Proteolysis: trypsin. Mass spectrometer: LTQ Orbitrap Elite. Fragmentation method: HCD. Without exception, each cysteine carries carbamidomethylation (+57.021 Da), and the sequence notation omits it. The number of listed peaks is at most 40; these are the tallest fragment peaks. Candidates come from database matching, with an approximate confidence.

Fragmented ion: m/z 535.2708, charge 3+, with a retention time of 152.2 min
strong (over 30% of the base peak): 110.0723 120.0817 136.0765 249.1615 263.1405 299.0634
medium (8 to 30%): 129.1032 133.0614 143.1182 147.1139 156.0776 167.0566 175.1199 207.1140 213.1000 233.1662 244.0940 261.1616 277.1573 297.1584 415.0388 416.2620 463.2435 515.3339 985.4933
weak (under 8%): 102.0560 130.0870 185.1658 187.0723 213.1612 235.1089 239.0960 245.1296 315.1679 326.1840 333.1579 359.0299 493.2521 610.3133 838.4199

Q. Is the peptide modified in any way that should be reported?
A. No, none.

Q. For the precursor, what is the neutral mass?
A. The m/z less the proton mass (1.00728), all multiplied by 3, is 1602.791 Da.

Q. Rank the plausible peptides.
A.
1) IYADGVFDLFHLGH	99%

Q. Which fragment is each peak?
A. 156.0776 -> y1+ +H, 213.1000 -> y2+ +G, 326.1840 -> y3+ +L, 463.2435 -> y4+ +H, 610.3133 -> y5+ +F, 838.4199 -> y7+ +DL, 985.4933 -> y8+ +F, 493.2521 -> y8++, 277.1573 -> b2+ +IY, 249.1615 -> a2+, 187.0723 -> int(AD), 207.1140 -> int(YA-CO), 233.1662 -> int(LF-CO), 235.1089 -> int(YA), 244.0940 -> int(ADG), 261.1616 -> int(LF), 110.0723 -> Imm-H, 120.0817 -> Imm-F, 136.0765 -> Imm-Y

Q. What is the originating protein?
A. choline-phosphate cytidylyltransferase (PCT1, Q59SI6), residues 123 to 136.

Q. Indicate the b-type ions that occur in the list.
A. b2.

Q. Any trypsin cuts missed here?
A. Zero missed sites.

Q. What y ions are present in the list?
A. y1, y2, y3, y4, y5, y7 and y8.